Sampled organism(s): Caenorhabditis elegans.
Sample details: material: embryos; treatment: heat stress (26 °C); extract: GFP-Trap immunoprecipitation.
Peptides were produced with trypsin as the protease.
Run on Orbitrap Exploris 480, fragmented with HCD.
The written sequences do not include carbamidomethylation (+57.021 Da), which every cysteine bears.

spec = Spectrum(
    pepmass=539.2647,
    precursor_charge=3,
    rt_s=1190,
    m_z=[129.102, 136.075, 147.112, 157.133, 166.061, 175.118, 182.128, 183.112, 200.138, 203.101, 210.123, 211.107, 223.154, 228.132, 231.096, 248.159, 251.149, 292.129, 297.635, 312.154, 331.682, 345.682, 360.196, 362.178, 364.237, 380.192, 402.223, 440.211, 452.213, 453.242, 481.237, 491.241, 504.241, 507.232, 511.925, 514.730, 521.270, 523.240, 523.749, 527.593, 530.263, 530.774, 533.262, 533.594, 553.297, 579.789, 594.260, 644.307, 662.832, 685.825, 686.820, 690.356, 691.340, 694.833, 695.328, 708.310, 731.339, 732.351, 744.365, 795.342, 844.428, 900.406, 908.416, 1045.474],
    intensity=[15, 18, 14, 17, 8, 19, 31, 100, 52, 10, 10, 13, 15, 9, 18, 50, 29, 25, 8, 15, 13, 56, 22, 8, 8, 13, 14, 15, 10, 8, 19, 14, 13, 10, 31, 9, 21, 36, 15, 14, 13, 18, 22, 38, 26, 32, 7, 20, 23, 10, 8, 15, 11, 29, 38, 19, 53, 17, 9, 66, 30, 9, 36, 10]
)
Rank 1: QVTELHISNSM[Oxidation]NAR 99%
Chemical formula: C65H110N22O24S; Monoisotopic mass: 1614.7784 Da; Mass error: -3.8 ppm; Matched intensity: 64%; From protein: PH domain-containing protein (tbc-2, Q23419); Residues: 340-353; Species: Caenorhabditis elegans; Precursor neutral mass: 1614.772 Da; Residues the ladder does not order: none
Assignments: 175.118 is y1; 200.138 is a2; 203.101 is internal TE-CO; 210.123 is b2-H2O; 211.107 is b2-NH3; 223.154 is internal LH-CO; 228.132 is b2; 231.096 is internal TE; 251.149 is internal LH; 297.635 is y5++; 312.154 is b3-NH3; 345.682 is b6-H2O++; 360.196 is y3; 362.178 is internal ELH-H2O; 380.192 is internal ELH; 402.223 is b7-H2O++; 440.211 is b4-H2O; 481.237 is internal TELH; 491.241 is y9-CH4SO++; 507.232 is y4; 514.730 is y9-NH3++; 523.240 is y9++; 530.263 is y5-CH4SO; 533.262 is precursor-H2O+++; 533.594 is precursor-NH3+++; 553.297 is b5-H2O; 579.789 is y10++; 594.260 is y5; 644.307 is y11++; 662.832 is y12-CH4SO++; 685.825 is b12++; 690.356 is b6-H2O; 691.340 is b6-NH3; 694.833 is y12++; 708.310 is y6; 731.339 is y7-CH4SO; 744.365 is y13++; 795.342 is y7; 844.428 is y8-CH4SO; 908.416 is y8; 1045.474 is y9